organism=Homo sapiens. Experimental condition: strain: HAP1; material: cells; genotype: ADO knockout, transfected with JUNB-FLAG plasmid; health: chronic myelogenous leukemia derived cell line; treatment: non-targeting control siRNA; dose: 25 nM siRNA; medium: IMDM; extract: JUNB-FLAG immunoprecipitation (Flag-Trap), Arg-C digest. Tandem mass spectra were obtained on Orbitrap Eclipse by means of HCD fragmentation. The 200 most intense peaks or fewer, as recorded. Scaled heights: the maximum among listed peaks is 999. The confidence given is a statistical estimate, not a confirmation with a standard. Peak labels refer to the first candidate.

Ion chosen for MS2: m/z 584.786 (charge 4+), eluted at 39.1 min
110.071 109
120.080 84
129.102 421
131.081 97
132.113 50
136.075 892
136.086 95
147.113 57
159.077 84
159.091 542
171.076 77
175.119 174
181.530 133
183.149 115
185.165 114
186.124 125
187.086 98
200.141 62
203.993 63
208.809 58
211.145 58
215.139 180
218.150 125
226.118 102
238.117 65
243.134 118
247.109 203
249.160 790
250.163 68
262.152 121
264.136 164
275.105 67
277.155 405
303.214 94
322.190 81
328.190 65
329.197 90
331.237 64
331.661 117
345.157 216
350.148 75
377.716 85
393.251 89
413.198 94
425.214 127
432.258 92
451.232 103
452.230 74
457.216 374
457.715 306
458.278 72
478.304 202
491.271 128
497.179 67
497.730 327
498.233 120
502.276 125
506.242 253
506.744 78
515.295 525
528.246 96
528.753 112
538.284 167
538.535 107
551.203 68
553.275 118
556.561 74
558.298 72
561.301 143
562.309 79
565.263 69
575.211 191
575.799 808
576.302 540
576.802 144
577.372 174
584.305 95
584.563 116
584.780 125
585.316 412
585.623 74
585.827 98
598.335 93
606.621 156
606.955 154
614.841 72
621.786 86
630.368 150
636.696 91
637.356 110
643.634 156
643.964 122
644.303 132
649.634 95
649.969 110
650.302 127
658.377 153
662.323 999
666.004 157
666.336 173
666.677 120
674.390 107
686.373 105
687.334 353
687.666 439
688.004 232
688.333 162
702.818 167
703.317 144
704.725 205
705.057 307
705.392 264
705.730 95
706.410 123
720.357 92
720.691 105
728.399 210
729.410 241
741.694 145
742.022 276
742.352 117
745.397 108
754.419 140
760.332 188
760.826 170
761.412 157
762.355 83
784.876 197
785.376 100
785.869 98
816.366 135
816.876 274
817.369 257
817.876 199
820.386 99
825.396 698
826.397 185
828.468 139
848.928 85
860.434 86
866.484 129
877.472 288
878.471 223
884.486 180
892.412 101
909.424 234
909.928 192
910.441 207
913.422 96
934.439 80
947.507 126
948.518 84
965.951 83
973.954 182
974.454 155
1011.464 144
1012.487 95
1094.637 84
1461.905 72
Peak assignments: 175.119 is y1 +R | 502.276 is y4 +NNV | 630.368 is y5 +K | 745.397 is y6 +D | 528.246 is y8 2+ +YM[Oxidation] | 702.818 is y11 2+ +YGE | 760.332 is y12 2+ +D | 816.876 is y13 2+ +I | 909.424 is y15 2+ +GK | 606.621 is y15 3+ | 973.954 is y16 2+ +E | 649.634 is y16 3+ | 687.334 is y17 3+ +L | 741.694 is y18 3+ +Y | 277.155 is b2 +IY | 784.876 is y13-CH4SO 2+ | 558.298 is b5-H2O | 965.951 is b16-H2O 2+ | 249.160 is a2 | 136.075 is Y immonium | 250.163 is a2 isotope | 606.955 is y15 3+ isotope | 649.969 is y16 3+ isotope | 650.302 is y16 3+ 2nd isotope | 687.666 is y17 3+ isotope | 688.004 is y17 3+ 2nd isotope | 688.333 is y17 3+ 3rd isotope | 703.317 is y11 2+ isotope | 742.022 is y18 3+ isotope | 742.352 is y18 3+ 2nd isotope | 760.826 is y12 2+ isotope | 785.376 is y13-CH4SO 2+ isotope | 909.928 is y15 2+ isotope | 974.454 is y16 2+ isotope
Interpretation: IYLEGKIDYGEYM[Oxidation]DKNNVR, 99%
Formula: C103H158N26O34S | Theoretical neutral mass: 2335.1154 Da | Share of listed intensity explained: 27% | Bonds covered: 12 of 18 | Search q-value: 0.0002 | From protein: Single-stranded DNA-binding protein, mitochondrial (SSBP1, Q04837) | Position in protein: 108-126 | Organism: Homo sapiens | Order taken from the database: G5-K6, Y9-E11, Y12-M13, N16-V18